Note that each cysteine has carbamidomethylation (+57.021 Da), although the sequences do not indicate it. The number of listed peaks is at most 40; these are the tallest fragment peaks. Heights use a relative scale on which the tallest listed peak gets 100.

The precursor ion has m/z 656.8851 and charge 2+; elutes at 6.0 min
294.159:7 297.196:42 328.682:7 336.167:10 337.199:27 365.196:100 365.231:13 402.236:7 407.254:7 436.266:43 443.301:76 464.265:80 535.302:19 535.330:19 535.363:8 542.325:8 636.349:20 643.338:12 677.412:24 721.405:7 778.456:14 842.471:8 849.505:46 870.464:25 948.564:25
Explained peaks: 297.196 is int(PAK), 336.167 is int(TPH), 337.199 is a4, 365.196 is b4, 436.266 is a5, 443.301 is y4, 464.265 is b5, 535.302 is b6, 636.349 is b7, 677.412 is y6, 778.456 is y7, 842.471 is a9, 849.505 is y8, 870.464 is b9, 948.564 is y9
Possible identities:
* GAVHVATPHPAKK - 90%
Calculated mass: 1311.7412 Da; Intensity explained: 85%; Residues the ladder does not order: G1-H4, P8-H9, P10-K13

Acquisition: Material from Hordeum vulgare was analysed. The study characterises the proteome of barley mitotic metaphase chromosomes purified by flow cytometric sorting, testing several nuclease-assisted protein extraction and peptide fractionation protocols. Enrichment of chromosomal proteins was assessed against the original root-tip homogenate and the chromosome-depleted fraction. Protease used: trypsin. Instrument of acquisition: maXis.